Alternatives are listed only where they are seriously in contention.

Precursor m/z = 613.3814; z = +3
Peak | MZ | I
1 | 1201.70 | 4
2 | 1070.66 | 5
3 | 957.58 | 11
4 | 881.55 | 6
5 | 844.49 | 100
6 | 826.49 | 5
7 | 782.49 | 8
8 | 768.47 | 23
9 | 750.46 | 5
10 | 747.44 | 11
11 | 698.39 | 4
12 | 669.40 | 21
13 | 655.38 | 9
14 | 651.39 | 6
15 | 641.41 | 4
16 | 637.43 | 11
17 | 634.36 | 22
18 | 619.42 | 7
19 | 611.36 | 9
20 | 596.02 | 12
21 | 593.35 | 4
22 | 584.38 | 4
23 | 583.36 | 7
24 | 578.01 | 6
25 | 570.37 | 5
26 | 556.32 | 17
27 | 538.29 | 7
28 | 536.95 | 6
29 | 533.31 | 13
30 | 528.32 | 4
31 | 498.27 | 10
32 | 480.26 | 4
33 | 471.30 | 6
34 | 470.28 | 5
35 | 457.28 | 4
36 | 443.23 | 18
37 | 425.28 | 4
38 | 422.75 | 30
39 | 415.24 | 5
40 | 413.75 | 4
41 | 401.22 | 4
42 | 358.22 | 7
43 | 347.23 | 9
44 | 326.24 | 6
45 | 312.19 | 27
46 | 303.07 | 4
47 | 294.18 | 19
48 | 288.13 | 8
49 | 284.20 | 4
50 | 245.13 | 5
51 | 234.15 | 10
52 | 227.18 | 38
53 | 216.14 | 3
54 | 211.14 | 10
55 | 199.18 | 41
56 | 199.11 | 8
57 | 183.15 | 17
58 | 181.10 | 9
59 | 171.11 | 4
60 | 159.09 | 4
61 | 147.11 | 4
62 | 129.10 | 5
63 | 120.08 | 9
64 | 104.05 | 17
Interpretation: LIVPTIMLLPLTWLSK 0.99
Modified residues: none
Molecular formula: C90H152N18O20S
Monoisotopic mass: 1837.1151 Da
Explained intensity: 84%
Bond coverage: 12 of 15
Organism: Homo sapiens
Measured neutral mass: 1837.122 Da
What each peak is: y7 at 844.49, a2 at 199.18, b2 at 227.18, y7 2+ at 422.75, PTI internal at 312.19, b7 at 768.47, y5 at 634.36, PTIMLL internal at 669.40, PTI-H2O internal at 294.18, PTIM internal at 443.23, PTIML internal at 556.32, LP-CO internal at 183.15, imm(M) at 104.05, y4 at 533.31, y8 at 957.58, y6 at 747.44, b6 at 637.43, LP internal at 211.14, PLTW internal at 498.27, y2 at 234.15, PLTWL internal at 611.36, y3 at 347.23, PT-H2O internal at 181.10, TW internal at 288.13, PT internal at 199.11, IML internal at 358.22, b6-H2O at 619.42, b8 at 881.55, b3 at 326.24, IMLL internal at 471.30, y7-H2O at 826.49, y9 at 1070.66, b7-H2O at 750.46, IM internal at 245.13, y1-H2O at 129.10, imm(W) at 159.09, PLTWLS internal at 698.39, y10 at 1201.70, LTW internal at 401.22, y7-H2O 2+ at 413.75, LPLT internal at 425.28, PT-CO internal at 171.11, y1 at 147.11, y2-H2O at 216.14

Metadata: Species: Homo sapiens. The sample: material: brain tissue; clinical group: idiopathic Parkinson's disease. Enzyme used for proteolysis: trypsin. Acquired on Q Exactive HF with HCD.